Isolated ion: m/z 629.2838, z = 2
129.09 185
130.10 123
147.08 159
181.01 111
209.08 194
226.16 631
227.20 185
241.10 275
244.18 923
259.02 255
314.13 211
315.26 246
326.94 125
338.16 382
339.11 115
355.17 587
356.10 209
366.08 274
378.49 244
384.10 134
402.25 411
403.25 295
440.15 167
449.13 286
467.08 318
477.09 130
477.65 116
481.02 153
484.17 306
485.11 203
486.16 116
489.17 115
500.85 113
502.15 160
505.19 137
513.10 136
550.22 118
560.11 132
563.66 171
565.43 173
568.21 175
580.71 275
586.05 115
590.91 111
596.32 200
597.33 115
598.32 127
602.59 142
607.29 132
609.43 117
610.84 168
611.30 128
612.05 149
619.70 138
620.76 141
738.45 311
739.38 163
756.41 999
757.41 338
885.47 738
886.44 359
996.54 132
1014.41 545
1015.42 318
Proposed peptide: ENEEEPQSAPK - 99%
PTMs: none; Cleavages seen: 6 of 10; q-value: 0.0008; Protein: Transcription elongation factor A protein-like 1 (TCEAL1, Q15170); Location: 7-17; Order taken from the database: E1-E3, E5-Q7
Interpreted peaks:
756.41: y7
244.18: y2
885.47: y8
226.16: y2-H2O or b2-H2O
355.17: b3-H2O
1014.41: y9 or b9
402.25: y4
886.44: y8 13C
757.41: y7 13C
484.17: b4-H2O
315.26: y3
129.09: y1-H2O
502.15: b4
147.08: y1

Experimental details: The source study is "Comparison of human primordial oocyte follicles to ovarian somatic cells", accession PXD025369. The sample is from Homo sapiens. Sample details: clinical group: ovarian surgery patients. Protease for the digest: trypsin. The spectra come from Orbitrap Eclipse, and fragmentation was by HCD. Fragment m/z values are accurate only to about 0.5.